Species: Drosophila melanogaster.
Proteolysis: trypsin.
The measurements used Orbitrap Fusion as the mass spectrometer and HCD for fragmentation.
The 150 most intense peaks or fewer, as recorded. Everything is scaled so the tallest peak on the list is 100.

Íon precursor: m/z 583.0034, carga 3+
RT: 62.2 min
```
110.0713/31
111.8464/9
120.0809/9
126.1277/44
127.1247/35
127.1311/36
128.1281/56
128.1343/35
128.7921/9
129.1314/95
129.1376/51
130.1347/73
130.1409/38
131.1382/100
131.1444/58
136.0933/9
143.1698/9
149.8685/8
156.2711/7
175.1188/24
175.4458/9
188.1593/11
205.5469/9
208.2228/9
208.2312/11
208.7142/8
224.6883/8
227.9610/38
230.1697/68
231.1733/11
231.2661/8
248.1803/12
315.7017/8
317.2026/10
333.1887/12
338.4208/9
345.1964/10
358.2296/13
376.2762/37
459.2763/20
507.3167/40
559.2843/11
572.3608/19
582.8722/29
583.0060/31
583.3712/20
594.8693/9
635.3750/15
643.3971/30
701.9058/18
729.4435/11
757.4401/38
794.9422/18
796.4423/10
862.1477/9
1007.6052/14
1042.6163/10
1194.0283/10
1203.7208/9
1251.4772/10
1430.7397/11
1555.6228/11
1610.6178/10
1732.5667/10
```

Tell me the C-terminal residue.
K = lysine.

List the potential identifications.
(+229.16)-QTLANLQNQMK(+229.16) (0.99)

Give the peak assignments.
ion	m/z
y1	376.2762
y2	507.3167
y3	635.3750
b1	358.2296
b2	459.2763
b3	572.3608
b4	643.3971
b5	757.4401
a5	729.4435
precursor+++	583.0060
intact tag	230.1697
reporter	126.1277
reporter	127.1247
reporter	127.1311
reporter	128.1281
reporter	128.1343
reporter	129.1314
reporter	129.1376
reporter	130.1347
reporter	130.1409
reporter	131.1382
reporter	131.1444
intact tag 13C	231.1733

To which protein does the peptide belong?
GH01188p (Dmel\CG5886, Q9VBL3), residues 379 to 389.

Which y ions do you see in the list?
y1, y2 and y3.

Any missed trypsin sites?
Zero missed sites.

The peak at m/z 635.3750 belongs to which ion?
m/z 635.3750 is identified as y3, representing the last 3 residues (QMK), charge 1+.